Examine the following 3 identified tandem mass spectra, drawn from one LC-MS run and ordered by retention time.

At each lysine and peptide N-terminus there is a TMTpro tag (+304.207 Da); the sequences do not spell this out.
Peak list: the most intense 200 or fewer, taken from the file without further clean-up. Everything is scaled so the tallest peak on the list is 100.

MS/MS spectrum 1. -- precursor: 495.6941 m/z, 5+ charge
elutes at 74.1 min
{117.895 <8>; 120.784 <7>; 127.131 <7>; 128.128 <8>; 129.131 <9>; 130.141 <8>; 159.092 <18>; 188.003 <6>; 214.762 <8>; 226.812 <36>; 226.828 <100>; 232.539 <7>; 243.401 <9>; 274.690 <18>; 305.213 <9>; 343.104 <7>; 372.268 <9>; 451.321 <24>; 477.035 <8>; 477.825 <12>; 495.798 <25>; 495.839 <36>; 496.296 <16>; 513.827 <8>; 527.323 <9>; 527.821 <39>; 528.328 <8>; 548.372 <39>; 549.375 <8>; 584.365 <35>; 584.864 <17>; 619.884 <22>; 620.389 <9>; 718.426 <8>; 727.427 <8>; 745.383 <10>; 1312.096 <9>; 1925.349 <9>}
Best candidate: KTSELAQSLSSWPK
Confidence in the match: 90%
Labelled peaks: [(451.321, "y1+"), (548.372, "y2+"), (274.690, "y2++"), (527.821, "b4++"), (584.365, "b5++"), (619.884, "b6++"), (727.427, "b8++"), (718.426, "b8-H2O++"), (159.092, "imm W"), (305.213, "whole tag"), (127.131, "reporter ion"), (128.128, "reporter ion"), (129.131, "reporter ion"), (130.141, "reporter ion"), (549.375, "y2+ isotope"), (584.864, "b5++ isotope"), (620.389, "b6++ isotope")]

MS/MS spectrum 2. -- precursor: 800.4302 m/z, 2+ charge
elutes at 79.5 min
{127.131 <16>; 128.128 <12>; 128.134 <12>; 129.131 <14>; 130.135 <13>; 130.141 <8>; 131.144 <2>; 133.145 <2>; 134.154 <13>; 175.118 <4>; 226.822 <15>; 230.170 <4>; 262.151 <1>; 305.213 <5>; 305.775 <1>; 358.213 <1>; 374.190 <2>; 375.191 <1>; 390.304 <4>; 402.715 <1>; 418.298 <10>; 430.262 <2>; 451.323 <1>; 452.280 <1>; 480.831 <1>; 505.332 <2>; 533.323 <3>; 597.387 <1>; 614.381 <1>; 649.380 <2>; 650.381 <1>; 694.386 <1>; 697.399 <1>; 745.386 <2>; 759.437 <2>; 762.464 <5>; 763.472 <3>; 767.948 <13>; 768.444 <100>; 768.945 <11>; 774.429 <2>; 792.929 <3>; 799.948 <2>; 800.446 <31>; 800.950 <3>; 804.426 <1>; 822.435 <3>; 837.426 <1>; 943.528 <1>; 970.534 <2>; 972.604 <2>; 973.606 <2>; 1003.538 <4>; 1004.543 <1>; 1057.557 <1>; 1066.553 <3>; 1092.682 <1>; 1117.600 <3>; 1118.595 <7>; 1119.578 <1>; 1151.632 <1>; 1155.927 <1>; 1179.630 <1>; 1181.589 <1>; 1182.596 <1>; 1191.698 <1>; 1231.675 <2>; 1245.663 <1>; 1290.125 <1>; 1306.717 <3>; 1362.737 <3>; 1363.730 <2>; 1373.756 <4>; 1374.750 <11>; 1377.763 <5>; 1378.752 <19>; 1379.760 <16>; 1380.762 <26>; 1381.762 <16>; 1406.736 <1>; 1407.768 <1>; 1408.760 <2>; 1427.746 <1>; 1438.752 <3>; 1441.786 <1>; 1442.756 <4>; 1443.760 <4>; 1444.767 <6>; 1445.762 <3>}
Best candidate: IDMASPFIVM(+15.99)R
Confidence in the match: 90%
Labelled peaks: [(175.118, "y1+"), (418.298, "b1+"), (533.323, "b2+"), (822.435, "b5+"), (1066.553, "b7+"), (1179.630, "b8+"), (1003.538, "y9-CH4SO+"), (804.426, "b5-H2O+"), (390.304, "a1+"), (505.332, "a2+"), (305.213, "whole tag"), (127.131, "reporter ion"), (128.128, "reporter ion"), (128.134, "reporter ion"), (129.131, "reporter ion"), (130.135, "reporter ion"), (130.141, "reporter ion"), (131.144, "reporter ion"), (133.145, "reporter ion"), (134.154, "reporter ion"), (1004.543, "y9-CH4SO+ isotope")]

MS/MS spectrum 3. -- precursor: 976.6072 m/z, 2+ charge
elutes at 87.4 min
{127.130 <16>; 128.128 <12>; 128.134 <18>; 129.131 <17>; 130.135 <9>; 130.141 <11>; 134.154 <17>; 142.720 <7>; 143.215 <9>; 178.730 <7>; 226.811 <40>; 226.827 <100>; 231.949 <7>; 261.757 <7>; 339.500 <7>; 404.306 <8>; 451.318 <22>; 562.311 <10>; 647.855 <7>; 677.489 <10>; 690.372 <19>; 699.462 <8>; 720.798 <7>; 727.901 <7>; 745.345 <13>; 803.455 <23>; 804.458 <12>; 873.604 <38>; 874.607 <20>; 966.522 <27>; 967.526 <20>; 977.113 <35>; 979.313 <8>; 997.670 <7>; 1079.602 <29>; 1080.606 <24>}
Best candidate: GAEQIYIPVLIK
Confidence in the match: 99%
Labelled peaks: [(451.318, "y1+"), (677.489, "y3+"), (873.604, "y5+"), (562.311, "b3+"), (690.372, "b4+"), (803.455, "b5+"), (966.522, "b6+"), (1079.602, "b7+"), (127.130, "reporter ion"), (128.128, "reporter ion"), (128.134, "reporter ion"), (129.131, "reporter ion"), (130.135, "reporter ion"), (130.141, "reporter ion"), (134.154, "reporter ion"), (804.458, "b5+ isotope"), (874.607, "y5+ isotope"), (967.526, "b6+ isotope"), (1080.606, "b7+ isotope")]

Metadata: Protease used: trypsin. Spectrometer: Orbitrap Fusion Lumos.